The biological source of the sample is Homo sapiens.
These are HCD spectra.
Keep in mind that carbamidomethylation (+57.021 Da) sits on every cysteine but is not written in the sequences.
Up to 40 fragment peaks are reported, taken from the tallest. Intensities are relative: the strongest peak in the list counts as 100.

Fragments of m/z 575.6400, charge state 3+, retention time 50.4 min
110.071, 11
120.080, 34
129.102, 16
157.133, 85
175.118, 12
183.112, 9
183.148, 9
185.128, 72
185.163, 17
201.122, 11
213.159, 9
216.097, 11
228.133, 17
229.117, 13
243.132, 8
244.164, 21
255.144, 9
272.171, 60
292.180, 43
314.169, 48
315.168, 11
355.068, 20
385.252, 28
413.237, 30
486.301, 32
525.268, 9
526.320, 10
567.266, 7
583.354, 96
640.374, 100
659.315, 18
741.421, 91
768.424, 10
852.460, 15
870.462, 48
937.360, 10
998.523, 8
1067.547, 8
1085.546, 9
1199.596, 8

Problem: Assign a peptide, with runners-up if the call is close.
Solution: ALEVLNSQETGPTLPR - 0.99

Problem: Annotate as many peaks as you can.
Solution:
ion	m/z
y1	175.118
y2	272.171
y3	385.252
y4	486.301
y5	583.354
y5^2	292.180
y7	741.421
y8	870.462
y9	998.523
y11	1199.596
b2	185.128
b3	314.169
b4	413.237
b5	526.320
b10	1085.546
y2-17	255.144
y8-18	852.460
a2	157.133
internal VL-28	185.163
internal EV-28	201.122
internal VL	213.159
internal SQ	216.097
internal LN	228.133
internal EV	229.117
internal LE	243.132

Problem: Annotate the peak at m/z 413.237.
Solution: m/z 413.237 is labelled b4, which refers to the first 4 residues (ALEV), charge 1+.